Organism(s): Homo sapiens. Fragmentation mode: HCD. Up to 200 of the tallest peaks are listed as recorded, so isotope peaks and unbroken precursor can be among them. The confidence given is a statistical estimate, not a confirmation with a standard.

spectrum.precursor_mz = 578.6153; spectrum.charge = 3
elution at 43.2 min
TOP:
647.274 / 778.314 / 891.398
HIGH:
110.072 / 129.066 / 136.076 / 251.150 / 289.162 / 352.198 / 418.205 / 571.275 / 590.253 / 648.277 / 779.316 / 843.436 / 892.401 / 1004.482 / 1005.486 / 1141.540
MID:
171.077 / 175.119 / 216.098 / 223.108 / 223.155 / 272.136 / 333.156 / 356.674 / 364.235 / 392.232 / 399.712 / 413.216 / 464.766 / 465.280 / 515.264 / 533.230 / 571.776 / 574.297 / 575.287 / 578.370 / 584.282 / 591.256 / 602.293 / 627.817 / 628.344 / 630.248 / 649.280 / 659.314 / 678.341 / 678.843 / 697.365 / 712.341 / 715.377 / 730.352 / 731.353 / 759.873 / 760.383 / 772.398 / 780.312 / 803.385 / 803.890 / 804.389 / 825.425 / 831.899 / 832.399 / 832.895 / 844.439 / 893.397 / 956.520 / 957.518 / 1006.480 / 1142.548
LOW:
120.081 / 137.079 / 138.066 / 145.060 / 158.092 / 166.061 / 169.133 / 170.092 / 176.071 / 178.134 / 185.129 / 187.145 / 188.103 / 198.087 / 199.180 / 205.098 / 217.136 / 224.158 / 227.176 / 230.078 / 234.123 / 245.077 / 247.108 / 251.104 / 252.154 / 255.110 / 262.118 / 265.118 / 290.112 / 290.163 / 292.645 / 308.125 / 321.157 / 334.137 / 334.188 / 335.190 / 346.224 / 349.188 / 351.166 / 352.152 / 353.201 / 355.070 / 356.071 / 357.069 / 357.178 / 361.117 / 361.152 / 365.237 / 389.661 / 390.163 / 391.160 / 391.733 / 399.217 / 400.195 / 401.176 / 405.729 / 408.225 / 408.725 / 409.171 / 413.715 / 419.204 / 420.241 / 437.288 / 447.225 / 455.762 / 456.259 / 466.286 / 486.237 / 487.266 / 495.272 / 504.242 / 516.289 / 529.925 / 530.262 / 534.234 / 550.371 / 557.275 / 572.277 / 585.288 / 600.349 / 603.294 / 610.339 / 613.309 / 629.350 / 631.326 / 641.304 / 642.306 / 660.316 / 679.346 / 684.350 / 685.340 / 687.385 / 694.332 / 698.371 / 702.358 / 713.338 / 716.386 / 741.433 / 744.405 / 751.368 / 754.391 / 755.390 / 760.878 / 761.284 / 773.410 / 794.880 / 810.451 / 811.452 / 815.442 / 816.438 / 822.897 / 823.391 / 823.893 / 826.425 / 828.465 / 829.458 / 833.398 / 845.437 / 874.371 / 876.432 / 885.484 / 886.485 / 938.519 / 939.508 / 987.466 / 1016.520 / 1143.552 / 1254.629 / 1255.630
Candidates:
1. AGSYTLHIIMGGDENR	firm, 99%
PTMs: none; Molecular formula: C73H116N22O25S; Monoisotopic mass: 1732.8203 Da; Precursor error: +2.2 ppm; Species: Homo sapiens
Fragment ions: 175.119 y1, 289.162 y2, 418.205 y3, 533.230 y4, 590.253 y5, 647.274 y6, 778.314 y7, 389.661 y7 2+, 891.398 y8, 1004.482 y9, 1141.540 y10, 571.275 y10 2+, 1254.629 y11, 627.817 y11 2+, 678.341 y12 2+, 759.873 y13 2+, 803.385 y14 2+, 831.899 y15 2+, 129.066 b2, 216.098 b3, 730.352 b7, 843.436 b8, 956.520 b9, 158.092 y1-NH3, 272.136 y2-NH3, 400.195 y3-H2O, 401.176 y3-NH3, 630.248 y6-NH3, 761.284 y7-NH3, 874.371 y8-NH3, 794.880 y14-NH3 2+, 822.897 y15-H2O 2+, 823.391 y15-NH3 2+, 198.087 b3-H2O, 361.152 b4-H2O, 575.287 b6-H2O, 712.341 b7-H2O, 356.674 b7-H2O 2+, 825.425 b8-H2O, 413.216 b8-H2O 2+, 188.103 a3, 702.358 a7, 815.442 a8, 145.060 int(GS), 199.180 int(II-CO), 223.108 int(SY-CO), 223.155 int(LH-CO), 227.176 int(II), 230.078 int(GGD), 245.077 int(DE), 247.108 int(YT-H2O), 251.104 int(SY), 251.150 int(LH), 265.118 int(YT), 290.112 int(GSY-H2O), 308.125 int(GSY), 334.188 int(TLH-H2O), 352.152 int(SYT), 352.198 int(TLH), 361.117 int(MGGD), 364.235 int(LHI), 409.171 int(GSYT), 465.280 int(TLHI), 495.272 int(HIIM), 515.264 int(YTLH), 110.072 imm H, 136.076 imm Y, 137.079 imm Y iso1, 224.158 int(LH-CO) iso1, 252.154 int(LH) iso1, 290.163 y2 iso1, 353.201 int(TLH) iso1, 357.178 b7-H2O 2+ iso1, 365.237 int(LHI) iso1, 390.163 y7 2+ iso1, 413.715 b8-H2O 2+ iso1, 419.204 y3 iso1, 466.286 int(TLHI) iso1, 534.234 y4 iso1, 571.776 y10 2+ iso1, 572.277 y10 2+ iso2, 591.256 y5 iso1, 648.277 y6 iso1, 649.280 y6 iso2, 678.843 y12 2+ iso1, 679.346 y12 2+ iso2, 713.338 b7-H2O iso1, 731.353 b7 iso1, 779.316 y7 iso1, 803.890 y14 2+ iso1, 804.389 y14 2+ iso2, 823.893 y15-NH3 2+ iso1, 826.425 b8-H2O iso1, 832.399 y15 2+ iso1, 832.895 y15 2+ iso2, 833.398 y15 2+ iso3, 844.439 b8 iso1, 845.437 b8 iso2, 892.401 y8 iso1, 893.397 y8 iso2, 957.518 b9 iso1, 1005.486 y9 iso1, 1142.548 y10 iso1, 1143.552 y10 iso2, 1255.630 y11 iso1